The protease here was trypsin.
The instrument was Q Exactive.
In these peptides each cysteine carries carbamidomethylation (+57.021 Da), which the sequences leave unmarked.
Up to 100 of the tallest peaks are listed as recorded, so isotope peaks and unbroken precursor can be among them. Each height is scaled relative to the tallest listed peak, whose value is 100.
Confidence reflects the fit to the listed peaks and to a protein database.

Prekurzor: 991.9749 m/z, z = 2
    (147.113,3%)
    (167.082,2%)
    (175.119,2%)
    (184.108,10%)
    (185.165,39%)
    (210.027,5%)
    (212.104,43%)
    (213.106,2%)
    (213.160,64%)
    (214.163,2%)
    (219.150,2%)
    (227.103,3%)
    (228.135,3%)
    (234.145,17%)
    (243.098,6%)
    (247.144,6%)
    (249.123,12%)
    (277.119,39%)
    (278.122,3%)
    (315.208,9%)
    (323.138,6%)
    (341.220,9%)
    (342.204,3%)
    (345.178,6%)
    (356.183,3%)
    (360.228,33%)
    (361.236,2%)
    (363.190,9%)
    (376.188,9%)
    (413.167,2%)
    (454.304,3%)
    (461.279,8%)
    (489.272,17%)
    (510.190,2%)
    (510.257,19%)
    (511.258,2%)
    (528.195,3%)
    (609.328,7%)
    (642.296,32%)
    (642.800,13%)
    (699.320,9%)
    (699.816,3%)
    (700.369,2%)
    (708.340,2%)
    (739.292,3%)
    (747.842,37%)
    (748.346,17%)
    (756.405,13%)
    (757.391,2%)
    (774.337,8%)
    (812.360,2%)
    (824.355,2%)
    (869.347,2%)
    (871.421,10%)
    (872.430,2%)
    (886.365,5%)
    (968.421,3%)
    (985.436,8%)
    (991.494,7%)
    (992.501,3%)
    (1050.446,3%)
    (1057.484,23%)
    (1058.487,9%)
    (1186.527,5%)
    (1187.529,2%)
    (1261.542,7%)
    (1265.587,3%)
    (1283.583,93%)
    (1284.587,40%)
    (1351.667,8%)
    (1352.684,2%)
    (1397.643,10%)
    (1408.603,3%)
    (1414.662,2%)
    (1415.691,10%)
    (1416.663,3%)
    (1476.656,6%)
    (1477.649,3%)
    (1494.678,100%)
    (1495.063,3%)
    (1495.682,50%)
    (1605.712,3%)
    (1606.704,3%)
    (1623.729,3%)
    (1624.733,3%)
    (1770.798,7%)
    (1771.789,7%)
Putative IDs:
* IVFEPNPEGEDFVFESK: possible
* LVFEPNPEGEDFVFESK: possible
Leucine and isoleucine cannot be told apart here.
Observed mass: 1981.935 Da
Interpreted peaks for the leading candidate: y1 (147.113) | int. PN-CO (184.108) | a2 (185.165) | int. PN (212.104) | int. PN 13C (213.106) | b2 (213.160) | b2 13C (214.163) | int. VF-CO (219.150) | int. EP (227.103) | y2 (234.145) | int. VF (247.144) | int. FE-CO (249.123) | int. FE (277.119) | int. FE 13C (278.122) | y3-H2O (345.178) | b3 (360.228) | y3 (363.190) | int. VFE (376.188) | int. PEGE (413.167) | a4 (461.279) | b4 (489.272) | y4 (510.257) | y4 13C (511.258) | int. PEGED (528.195) | y5 (609.328) | y11²⁺ (642.296) | y11²⁺ 13C (642.800) | y12²⁺ (699.320) | y12²⁺ 13C (699.816) | b6 (700.369) | y13²⁺ (747.842) | y13²⁺ 13C (748.346) | y6 (756.405) | y14²⁺ (812.360) | y7 (871.421) | y7 13C (872.430) | y9 (1057.484) | y9 13C (1058.487) | y10 (1186.527) | y10 13C (1187.529) | y11-H2O (1265.587) | y11 (1283.583) | y11 13C (1284.587) | y12 (1397.643) | y13-H2O (1476.656) | y13-H2O 13C (1477.649) | y13 (1494.678) | y13 13C (1495.682) | y14-H2O (1605.712) | y14-H2O 13C (1606.704) | y14 (1623.729) | y14 13C (1624.733) | y15 (1770.798) | y15 13C (1771.789)